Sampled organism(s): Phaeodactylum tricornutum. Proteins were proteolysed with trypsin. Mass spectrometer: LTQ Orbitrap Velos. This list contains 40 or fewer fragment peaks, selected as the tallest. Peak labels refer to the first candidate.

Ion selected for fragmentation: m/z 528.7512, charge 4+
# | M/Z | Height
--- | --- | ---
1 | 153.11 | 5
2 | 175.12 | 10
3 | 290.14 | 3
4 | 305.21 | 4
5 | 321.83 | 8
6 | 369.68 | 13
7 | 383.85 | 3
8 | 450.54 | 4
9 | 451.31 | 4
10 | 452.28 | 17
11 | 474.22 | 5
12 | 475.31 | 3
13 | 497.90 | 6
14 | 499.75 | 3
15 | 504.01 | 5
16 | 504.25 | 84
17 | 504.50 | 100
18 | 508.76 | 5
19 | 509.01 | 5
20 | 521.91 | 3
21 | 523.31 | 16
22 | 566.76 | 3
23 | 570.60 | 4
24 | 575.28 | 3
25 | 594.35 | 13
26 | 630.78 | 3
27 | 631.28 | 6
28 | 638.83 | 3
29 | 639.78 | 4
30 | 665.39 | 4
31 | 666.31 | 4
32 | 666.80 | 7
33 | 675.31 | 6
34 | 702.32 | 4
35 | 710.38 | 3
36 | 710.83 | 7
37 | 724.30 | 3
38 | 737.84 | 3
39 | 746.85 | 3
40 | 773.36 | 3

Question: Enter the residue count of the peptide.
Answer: It has 15 residues.

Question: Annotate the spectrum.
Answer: 175.12 = y1, 290.14 = y2, 369.68 = y5++, 724.30 = y11++, 452.28 = b1, 523.31 = b2, 594.35 = b3, 665.39 = b4, 575.28 = y9-H3PO4++, 639.78 = y10-H3PO4++, 675.31 = y11-H3PO4++, 710.83 = y12-H3PO4++, 638.83 = b10-H3PO4++, 504.25 = parent-H3PO4++++, 504.50 = parent-H3PO4++++ iso1

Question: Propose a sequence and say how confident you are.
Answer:
* (+304.21)-FAAAAEADRS(+79.97)YREDR (prob. 98%)

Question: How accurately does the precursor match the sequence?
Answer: Theoretical m/z 528.7508; mass error +0.8 ppm.

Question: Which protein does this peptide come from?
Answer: W2 domain-containing protein (PHATRDRAFT_44383, B7FTX2), residues 392 to 406.

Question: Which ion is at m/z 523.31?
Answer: m/z 523.31 represents b2, namely the first 2 residues (FA), charge 1+.